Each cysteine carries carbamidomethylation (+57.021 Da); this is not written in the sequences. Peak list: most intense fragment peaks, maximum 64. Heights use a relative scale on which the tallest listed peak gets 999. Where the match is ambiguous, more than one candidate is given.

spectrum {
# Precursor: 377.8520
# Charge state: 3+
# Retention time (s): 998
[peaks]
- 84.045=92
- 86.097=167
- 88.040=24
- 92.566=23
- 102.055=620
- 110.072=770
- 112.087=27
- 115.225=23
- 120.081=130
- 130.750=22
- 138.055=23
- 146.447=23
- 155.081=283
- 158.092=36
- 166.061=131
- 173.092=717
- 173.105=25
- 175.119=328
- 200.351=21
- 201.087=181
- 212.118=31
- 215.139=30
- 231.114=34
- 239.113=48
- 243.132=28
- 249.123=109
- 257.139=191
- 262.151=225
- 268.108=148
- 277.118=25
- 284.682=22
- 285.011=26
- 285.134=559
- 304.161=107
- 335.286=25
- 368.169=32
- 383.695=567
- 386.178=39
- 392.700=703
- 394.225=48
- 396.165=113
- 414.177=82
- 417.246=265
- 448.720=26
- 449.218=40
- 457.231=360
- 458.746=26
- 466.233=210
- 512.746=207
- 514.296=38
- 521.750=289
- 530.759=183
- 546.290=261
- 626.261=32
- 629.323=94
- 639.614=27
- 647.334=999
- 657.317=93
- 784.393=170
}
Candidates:
  AEFHTELER	high, 99%
Modified residues: none
Monoisotopic mass: 1130.5356 Da
Bonds covered: 8 of 8
From protein: 26S proteasome non-ATPase regulatory subunit 8 (PSMD8, P48556)
Order not shown by the fragments: none
Ion assignments:
ion	m/z
immonium E-H2O	84.045
immonium L/I	86.097
immonium E	102.055
immonium H	110.072
immonium R-NH3	112.087
immonium F	120.081
y1-NH3	158.092
a2	173.092
y1	175.119
b2	201.087
EL-CO internal	215.139
HT internal	239.113
EL internal	243.132
EF-CO internal	249.123
FH-CO internal	257.139
EF internal	277.118
FH internal	285.134
y2	304.161
y6-H2O^2	383.695
y6^2	392.700
EFH-H2O internal	396.165
EFH internal	414.177
y3	417.246
y7-H2O^2	457.231
y7^2	466.233
y8-H2O^2	521.750
y8^2	530.759
y4	546.290
y5-H2O	629.323
y5	647.334
y6	784.393

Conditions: The analysed material came from Homo sapiens. The sample: run type: fraction series; strain: Hep3B; material: cells; health: hepatocellular carcinoma; method: Q Exactive, data-dependent LC-MS/MS; fraction: fraction 18. These are HCD spectra.